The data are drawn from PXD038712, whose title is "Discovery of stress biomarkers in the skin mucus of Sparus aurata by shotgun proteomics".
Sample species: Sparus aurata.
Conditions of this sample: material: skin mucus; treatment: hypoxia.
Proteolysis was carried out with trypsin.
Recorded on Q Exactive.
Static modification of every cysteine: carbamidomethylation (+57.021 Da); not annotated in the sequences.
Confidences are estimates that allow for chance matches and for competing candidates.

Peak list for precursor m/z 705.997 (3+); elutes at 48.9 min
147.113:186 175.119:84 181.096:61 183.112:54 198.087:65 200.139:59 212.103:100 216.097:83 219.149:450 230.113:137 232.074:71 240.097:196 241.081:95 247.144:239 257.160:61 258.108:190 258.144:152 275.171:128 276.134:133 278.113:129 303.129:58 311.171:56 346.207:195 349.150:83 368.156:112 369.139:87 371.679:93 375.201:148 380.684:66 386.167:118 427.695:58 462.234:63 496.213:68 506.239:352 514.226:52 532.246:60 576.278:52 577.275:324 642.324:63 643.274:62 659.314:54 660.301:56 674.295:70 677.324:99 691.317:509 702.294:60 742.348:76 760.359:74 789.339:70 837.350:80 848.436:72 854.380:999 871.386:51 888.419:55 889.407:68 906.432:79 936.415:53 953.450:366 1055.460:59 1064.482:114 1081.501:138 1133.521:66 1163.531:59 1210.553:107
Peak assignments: y1+ = 147.113; internal-QS-H2O = 198.087; internal-TQ-H2O = 212.103; internal-QS = 216.097; a2+ = 219.149; internal-TQ = 230.113; internal-AC = 232.074; internal-QE-H2O = 240.097; b2+ = 247.144; y2-H2O+ = 257.160; internal-QE = 258.108; y2-NH3+ = 258.144; y2+ = 275.171; internal-FQ = 276.134; internal-YN = 278.113; internal-SNT = 303.129; y3+ = 346.207; internal-YNA = 349.150; internal-QEQ-H2O = 368.156; b3+ = 375.201; internal-QEQ = 386.167; y7++ = 427.695; b4+ = 462.234; y4+ = 506.239; b5+ = 576.278; y5+ = 577.275; b6-H2O+ = 659.314; b6-NH3+ = 660.301; y6-NH3+ = 674.295; b6+ = 677.324; y6+ = 691.317; b7-H2O+ = 760.359; y7-NH3+ = 837.350; y7+ = 854.380; y15++ = 871.386; b8-H2O+ = 888.419; b8-NH3+ = 889.407; b8+ = 906.432; y8-NH3+ = 936.415; y8+ = 953.450; y9-NH3+ = 1064.482; y9+ = 1081.501; b10+ = 1163.531; y10+ = 1210.553
Proposed peptide: VFQSNTTQEQVYNACAQK (confident, 99%)
PTMs: only the fixed ones
Elemental formula: C89H138N26O32S
Share of listed intensity explained: 84%
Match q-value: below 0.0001
Species: Sparus aurata
Residues the ladder does not order: V1-F2, T7-Q8